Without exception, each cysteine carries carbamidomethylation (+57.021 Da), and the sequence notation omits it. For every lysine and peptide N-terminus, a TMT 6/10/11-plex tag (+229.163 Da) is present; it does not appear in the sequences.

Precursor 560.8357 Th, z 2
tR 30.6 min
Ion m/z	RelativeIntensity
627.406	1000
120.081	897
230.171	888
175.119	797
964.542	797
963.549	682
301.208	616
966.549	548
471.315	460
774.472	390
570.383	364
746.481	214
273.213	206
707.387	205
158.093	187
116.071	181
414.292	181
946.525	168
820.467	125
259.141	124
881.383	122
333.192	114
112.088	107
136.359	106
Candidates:
1. AIGVGFATR, very strong, 99%
Elemental formula: C48[13C]4H86N13[15N]O13 | Precursor mass error: -3.1 ppm | Bond coverage: 7 of 8 | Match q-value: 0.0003 | Source protein: Fatty acid binding protein 11a (fabp4a, Q66I80) | Taxon: Danio rerio
Peak annotations:
imm R-NH3 112.088
imm F 120.081
y1-NH3 158.093
y1 175.119
intact tag 230.171
y2-NH3 259.141
a1 273.213
b1 301.208
b2 414.292
b3 471.315
b4 570.383
b5 627.406
y7 707.387
a6 746.481
b6 774.472
y8 820.467

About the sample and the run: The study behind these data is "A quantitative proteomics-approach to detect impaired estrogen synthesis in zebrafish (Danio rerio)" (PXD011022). Species: Danio rerio. Digested with trypsin. MS/MS acquired on Q Exactive.